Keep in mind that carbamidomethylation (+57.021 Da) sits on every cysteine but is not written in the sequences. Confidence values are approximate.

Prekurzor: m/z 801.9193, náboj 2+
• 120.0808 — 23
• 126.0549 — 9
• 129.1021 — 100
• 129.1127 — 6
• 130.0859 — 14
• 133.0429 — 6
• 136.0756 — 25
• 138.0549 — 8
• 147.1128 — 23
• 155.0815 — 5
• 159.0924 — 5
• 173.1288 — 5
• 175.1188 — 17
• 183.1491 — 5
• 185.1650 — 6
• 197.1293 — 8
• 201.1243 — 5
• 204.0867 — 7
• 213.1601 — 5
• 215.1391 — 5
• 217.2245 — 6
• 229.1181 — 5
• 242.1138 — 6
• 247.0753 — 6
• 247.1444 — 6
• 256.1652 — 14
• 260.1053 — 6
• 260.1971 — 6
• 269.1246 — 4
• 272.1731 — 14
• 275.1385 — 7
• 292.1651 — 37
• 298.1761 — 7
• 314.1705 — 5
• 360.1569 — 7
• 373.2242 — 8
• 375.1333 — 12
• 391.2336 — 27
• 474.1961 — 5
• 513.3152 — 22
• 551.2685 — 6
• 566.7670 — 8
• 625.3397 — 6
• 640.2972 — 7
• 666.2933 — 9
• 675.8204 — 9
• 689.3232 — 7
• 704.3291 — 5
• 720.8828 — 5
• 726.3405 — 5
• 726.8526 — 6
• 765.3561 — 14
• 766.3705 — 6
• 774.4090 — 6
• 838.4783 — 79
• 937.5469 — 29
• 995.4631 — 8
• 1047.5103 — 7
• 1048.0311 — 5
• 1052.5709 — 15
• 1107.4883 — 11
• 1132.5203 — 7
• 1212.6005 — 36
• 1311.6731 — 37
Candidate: YKVCDVPLDQLPR, very strong, 99%
Elemental formula: C71H115N19O21S | Theoretical neutral mass: 1601.8236 Da | Error: +0.3 ppm | Explained intensity: 52% | Bond coverage: 8 of 12 | From protein: Bisphosphoglycerate mutase (BPGM, P07738) | Protein positions: 142-154 | Stretches of unproven order: Y1-K2, P7-D9, Q10-L11
Fragment annotation: y1 (175.12); y2 (272.17); y4 (513.32); y7 (838.48); y8 (937.55); y9 (1052.57); y10 (1212.60); y11 (1311.67); b2 (292.17); b3 (391.23); b4 (551.27); b5 (666.29); b6 (765.36); b2-NH3 (275.14); b3-H2O (373.22); internal VP (197.13); internal LD-CO (201.12); internal LD (229.12); internal VC (260.11); internal VCD (375.13); immonium R (129.11); immonium C(cam) (133.04); immonium Y (136.08)

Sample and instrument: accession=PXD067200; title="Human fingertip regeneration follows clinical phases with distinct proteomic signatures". The sample under study is from Homo sapiens. Sample details: material: wound fluid; clinical group: fingertip amputation wound; treatment: silicone finger cap. Proteins were digested with trypsin. The spectra were recorded on Q Exactive HF.